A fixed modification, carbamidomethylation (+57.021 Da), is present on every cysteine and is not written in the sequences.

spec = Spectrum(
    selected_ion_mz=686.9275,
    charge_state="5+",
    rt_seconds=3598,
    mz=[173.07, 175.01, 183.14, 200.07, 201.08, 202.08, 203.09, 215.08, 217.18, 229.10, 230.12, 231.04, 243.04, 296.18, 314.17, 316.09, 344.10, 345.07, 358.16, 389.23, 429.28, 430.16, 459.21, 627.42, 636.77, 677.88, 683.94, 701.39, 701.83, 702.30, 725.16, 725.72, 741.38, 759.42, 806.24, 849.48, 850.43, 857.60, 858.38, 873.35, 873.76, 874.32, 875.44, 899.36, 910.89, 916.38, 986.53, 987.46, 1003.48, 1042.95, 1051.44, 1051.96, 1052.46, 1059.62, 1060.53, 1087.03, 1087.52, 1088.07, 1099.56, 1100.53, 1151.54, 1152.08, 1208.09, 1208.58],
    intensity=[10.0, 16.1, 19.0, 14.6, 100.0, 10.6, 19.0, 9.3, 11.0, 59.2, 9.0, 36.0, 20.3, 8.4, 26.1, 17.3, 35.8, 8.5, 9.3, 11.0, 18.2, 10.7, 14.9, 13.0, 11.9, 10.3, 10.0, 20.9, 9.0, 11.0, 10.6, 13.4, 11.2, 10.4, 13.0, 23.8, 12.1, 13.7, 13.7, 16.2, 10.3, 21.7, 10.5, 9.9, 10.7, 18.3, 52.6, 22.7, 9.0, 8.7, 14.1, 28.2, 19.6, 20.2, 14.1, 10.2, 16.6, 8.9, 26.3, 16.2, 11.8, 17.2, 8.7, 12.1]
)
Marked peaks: {"y1": 175.01, "y3^2+": 217.18, "y5": 627.42, "y5^2+": 314.17, "y6": 741.38, "y8": 899.36, "y9": 986.53, "y10": 1099.56, "y15^2+": 857.60, "y17^2+": 1003.48, "y18^2+": 1051.44, "y19^2+": 1087.52, "y20^2+": 1151.54, "y21^2+": 1208.58, "b2": 229.10, "b3": 344.10, "a2": 201.08, "a3": 316.09, "y9 iso1": 987.46, "y10 iso1": 1100.53}
Top hit: (ac)-ADDIDIEAMLEAPYKKDENKLSSANGHEER
Estimated probability: 0.99
Elemental formula: C144H228N40O55S
Theoretical neutral mass: 3429.5994 Da
Precursor mass error: +0.5 ppm
Bonds covered: 15 of 29
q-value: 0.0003
Protein match: RNA-binding protein 39 (RBM39, Q14498)
Location: 2-31
Neutral mass: 3429.601 Da

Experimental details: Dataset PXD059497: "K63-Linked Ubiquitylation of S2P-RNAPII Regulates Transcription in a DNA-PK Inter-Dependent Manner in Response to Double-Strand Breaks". The sample derives from Homo sapiens. Recorded for this sample: strain: U2OS; material: cell lysate immunoprecipitate; treatment: neocarzinostatin; time: 2 h; antibody: control IgG; extract: immunoprecipitation, on-bead digestion. The protease used was trypsin. The instrument in this experiment was Orbitrap Fusion Lumos; ions were fragmented by HCD. Fragment masses are of low resolution, good to about 0.5 m/z.